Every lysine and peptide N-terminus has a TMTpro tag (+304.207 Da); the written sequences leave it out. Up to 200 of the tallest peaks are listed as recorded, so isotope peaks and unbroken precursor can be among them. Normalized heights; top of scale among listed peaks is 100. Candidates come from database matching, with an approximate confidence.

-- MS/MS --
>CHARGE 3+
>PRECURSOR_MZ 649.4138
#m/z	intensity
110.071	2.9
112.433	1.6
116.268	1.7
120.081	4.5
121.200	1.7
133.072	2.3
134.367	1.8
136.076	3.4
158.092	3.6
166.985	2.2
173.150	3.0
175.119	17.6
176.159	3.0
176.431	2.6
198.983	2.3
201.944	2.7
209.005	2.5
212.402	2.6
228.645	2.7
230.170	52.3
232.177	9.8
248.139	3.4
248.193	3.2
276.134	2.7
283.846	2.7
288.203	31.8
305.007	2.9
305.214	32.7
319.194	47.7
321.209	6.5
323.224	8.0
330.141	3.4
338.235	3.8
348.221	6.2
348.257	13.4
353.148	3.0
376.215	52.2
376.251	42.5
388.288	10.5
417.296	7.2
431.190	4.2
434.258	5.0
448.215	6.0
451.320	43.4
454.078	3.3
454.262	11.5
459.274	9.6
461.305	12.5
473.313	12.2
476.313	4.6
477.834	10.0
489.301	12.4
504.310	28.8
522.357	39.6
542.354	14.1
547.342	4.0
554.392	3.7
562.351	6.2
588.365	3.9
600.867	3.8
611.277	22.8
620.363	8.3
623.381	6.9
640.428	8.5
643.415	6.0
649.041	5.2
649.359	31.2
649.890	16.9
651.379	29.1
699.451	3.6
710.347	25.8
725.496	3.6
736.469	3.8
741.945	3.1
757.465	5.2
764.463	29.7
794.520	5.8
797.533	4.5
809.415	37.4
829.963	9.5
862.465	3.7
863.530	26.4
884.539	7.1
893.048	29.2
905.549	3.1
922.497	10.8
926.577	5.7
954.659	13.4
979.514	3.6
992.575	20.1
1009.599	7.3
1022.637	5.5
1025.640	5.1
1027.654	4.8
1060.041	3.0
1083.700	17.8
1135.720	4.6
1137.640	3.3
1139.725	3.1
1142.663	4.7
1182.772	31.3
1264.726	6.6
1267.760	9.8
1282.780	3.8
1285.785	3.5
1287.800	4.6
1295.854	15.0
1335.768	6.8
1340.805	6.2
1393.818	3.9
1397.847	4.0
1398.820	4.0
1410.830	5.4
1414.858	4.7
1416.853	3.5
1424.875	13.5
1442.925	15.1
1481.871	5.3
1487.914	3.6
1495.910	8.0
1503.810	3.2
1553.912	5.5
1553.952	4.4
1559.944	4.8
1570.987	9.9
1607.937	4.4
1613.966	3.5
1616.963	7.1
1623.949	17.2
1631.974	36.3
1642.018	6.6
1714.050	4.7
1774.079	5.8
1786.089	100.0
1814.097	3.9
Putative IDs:
- AQFLVEKAK, firm, 99%
PTMs: only the fixed ones; Chemical formula: C72[13C]21H155N15[15N]6O22; Theoretical neutral mass: 1945.2182 Da; Precursor error: +0.7 ppm; Matched intensity: 33%; Backbone bonds with an ion: 8 of 8; Protein match: Prohibitin-2 (Phb2, O35129); Residues: 210-218
Identified fragments:
120.081 → imm(F)
305.214 → whole tag
348.257 → a(1)
376.251 → b(1)
451.320 → y(1)
476.313 → a(2)
477.834 → y(3)(2+)
504.310 → b(2)
522.357 → y(2)
542.354 → y(4)(2+)
623.381 → a(3)
643.415 → precursor-18(3+)
651.379 → b(3)
736.469 → a(4)
764.463 → b(4)
863.530 → b(5)
954.659 → y(3)
992.575 → b(6)
1083.700 → y(4)
1182.772 → y(5)
1295.854 → y(6)
1424.875 → b(7)
1442.925 → y(7)
1495.910 → b(8)
1553.952 → y(8)-17
1570.987 → y(8)

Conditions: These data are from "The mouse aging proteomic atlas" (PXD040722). Sampled organism(s): Mus musculus. Recorded for this sample: strain: C57BL/6J; genotype: wild type; mixed in run: ages 6, 15, 24 and 30 months. Proteolytic enzyme: trypsin. Mass spectrometer: Orbitrap Fusion Lumos.